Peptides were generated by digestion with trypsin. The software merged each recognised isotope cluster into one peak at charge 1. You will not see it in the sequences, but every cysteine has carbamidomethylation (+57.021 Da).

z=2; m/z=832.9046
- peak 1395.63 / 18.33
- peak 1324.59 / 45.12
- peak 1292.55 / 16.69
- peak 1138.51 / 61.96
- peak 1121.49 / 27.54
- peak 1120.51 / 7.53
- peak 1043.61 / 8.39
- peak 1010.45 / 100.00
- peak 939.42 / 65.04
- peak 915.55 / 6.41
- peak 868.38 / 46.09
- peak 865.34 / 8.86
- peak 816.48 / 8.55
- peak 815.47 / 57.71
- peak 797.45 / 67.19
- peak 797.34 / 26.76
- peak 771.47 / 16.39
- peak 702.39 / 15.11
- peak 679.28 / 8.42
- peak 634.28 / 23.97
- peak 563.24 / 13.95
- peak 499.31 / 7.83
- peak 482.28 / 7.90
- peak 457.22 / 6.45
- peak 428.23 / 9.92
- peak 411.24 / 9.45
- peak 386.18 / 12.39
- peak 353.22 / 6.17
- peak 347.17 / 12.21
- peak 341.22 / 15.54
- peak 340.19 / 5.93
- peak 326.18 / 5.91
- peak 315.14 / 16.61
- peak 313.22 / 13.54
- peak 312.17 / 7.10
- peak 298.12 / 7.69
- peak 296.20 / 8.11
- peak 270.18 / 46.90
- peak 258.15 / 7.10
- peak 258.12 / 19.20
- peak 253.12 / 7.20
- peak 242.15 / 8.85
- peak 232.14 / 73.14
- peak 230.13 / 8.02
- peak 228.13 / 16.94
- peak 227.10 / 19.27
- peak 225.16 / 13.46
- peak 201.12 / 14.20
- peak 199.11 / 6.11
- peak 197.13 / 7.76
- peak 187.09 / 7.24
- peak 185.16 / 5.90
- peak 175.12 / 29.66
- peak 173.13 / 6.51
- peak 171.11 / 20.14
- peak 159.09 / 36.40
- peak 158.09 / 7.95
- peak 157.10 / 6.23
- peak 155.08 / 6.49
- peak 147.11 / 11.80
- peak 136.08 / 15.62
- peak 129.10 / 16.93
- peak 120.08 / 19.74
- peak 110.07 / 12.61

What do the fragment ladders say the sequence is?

Charge 2+ and m/z 832.9046 put the neutral mass of the precursor at 1663.795 Da.

The y series is read from the C-terminus and starts from water plus a proton (19.018):
y1 175.12: +156.10 = R
y2 232.14: +57.02 = G
y3 347.17: +115.03 = D
y5 563.24: +216.07 = a gap that fits D + T, or E + S (order open)
y6 634.28: +71.04 = A
y7 797.34: +163.06 = Y
y8 868.38: +71.04 = A
y9 939.42: +71.04 = A
y10 1010.45: +71.03 = A
y11 1138.51: +128.06 = Q
y12 1324.59: +186.08 = W
y13 1395.63: +71.04 = A
Whole peptide (MH+) minus the last y ion: 269.17 = a gap that fits L/I + R (order open)

Reading from the N-terminal end, the b series starts at a proton (1.007):
b2 171.11: +170.10 = a gap that fits A + V, or G + L/I (order open)
b3 270.18: +99.07 = V
b4 341.22: +71.04 = A

From these steps alone: <170.10>VAWQAAAYA<216.07>DGR.

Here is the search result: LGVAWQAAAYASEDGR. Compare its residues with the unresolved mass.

LG accounts for the 170.10 gap (calc. 170.106).
SE accounts for the 216.07 gap (calc. 216.075).
Calculated mass 1663.795 Da; observed 1663.795 Da.

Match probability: 99%
Marked peaks: 1010.45 = y10+, 232.14 = y2+, 939.42 = y9+, 1138.51 = y11+, 270.18 = b3+, 868.38 = y8+, 1324.59 = y12+, 159.09 = imm W, 175.12 = y1+, 1121.49 = y11-NH3+, 797.34 = y7+, 634.28 = y6+, 171.11 = b2+, 258.12 = int(AW), 1395.63 = y13+, 228.13 = int(GVA), 129.10 = int(GV-CO), 315.14 = int(WQ), 136.08 = imm Y, 341.22 = b4+, 563.24 = y5+, 313.22 = a4+, 386.18 = int(AWQ), 347.17 = y3+, 230.13 = int(AW-CO), 158.09 = y1-NH3+, 1120.51 = y11-H2O+, 157.10 = int(GV)